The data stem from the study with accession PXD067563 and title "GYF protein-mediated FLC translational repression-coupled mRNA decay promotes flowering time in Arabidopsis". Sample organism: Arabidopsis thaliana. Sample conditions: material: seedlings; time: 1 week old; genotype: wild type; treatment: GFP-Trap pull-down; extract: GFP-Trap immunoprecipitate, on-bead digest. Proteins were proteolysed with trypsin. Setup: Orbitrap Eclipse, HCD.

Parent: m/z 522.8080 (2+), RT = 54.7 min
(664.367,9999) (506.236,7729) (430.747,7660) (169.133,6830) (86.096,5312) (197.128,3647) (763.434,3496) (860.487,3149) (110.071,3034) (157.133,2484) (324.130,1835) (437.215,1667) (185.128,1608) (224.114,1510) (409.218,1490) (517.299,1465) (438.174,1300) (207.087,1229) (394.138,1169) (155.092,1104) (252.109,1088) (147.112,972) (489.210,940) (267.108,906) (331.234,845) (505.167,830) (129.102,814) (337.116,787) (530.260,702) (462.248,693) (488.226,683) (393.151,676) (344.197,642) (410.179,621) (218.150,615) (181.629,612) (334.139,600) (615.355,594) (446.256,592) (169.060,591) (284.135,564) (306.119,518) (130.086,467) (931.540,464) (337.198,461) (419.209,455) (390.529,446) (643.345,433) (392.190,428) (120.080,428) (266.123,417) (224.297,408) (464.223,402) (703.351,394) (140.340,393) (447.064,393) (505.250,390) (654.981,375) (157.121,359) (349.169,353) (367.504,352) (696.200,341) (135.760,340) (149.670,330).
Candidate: IAPVFADLAK
Posterior probability: 99%
PTMs: none; Chemical formula: C50H81N11O13; Monoisotopic mass: 1043.6015 Da; Protein's organism: Arabidopsis thaliana; Cleavage: one end was not made by the enzyme; Stretches of unproven order: I1-A2
Interpreted peaks:
86.096 → imm L/I
120.080 → imm F
129.102 → y1-H2O
130.086 → y1-NH3
147.112 → y1
157.133 → a2
169.133 → int PV-CO
185.128 → b2
197.128 → int PV
218.150 → y2
331.234 → y3
334.139 → int FAD
344.197 → int PVF
430.747 → y8(2+)
446.256 → y4
517.299 → y5
530.260 → int PVFAD
643.345 → int PVFADL
664.367 → y6
763.434 → y7
860.487 → y8